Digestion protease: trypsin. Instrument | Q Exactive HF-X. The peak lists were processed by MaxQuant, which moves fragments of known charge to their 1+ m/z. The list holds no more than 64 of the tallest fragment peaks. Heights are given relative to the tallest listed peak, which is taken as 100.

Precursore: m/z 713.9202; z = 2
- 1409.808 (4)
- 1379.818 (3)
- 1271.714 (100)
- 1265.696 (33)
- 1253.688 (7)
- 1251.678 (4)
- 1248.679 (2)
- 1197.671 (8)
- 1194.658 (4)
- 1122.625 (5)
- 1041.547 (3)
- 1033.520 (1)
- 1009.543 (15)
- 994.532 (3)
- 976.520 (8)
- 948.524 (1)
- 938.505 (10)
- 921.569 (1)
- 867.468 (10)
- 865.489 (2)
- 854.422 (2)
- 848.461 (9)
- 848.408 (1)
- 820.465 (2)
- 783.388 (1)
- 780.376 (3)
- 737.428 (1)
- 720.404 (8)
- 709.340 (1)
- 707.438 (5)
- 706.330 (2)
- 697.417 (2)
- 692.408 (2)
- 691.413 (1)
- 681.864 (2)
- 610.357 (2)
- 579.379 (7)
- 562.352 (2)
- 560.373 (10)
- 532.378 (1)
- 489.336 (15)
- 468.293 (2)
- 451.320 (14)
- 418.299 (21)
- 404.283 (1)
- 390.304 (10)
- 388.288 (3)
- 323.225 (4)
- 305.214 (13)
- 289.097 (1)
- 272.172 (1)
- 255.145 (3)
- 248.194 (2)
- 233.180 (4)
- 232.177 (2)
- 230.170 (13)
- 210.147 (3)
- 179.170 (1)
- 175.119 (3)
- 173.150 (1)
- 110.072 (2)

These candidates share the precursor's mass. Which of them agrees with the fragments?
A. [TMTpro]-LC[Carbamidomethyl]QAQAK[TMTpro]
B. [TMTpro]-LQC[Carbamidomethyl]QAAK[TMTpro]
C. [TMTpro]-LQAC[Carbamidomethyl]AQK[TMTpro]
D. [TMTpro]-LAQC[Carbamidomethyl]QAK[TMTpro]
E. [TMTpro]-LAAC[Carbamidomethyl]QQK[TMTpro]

It is E, [TMTpro]-LAAC[Carbamidomethyl]QQK[TMTpro].

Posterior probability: 99%
Assignments:
305.214	whole tag
390.304	a1
418.299	b1
451.320	y1
489.336	b2
532.378	a3
560.373	b3
562.352	y2-NH3
579.379	y2
692.408	a4
707.438	y3
720.404	b4
820.465	a5
848.461	b5
867.468	y4
938.505	y5
948.524	a6
976.520	b6
1009.543	y6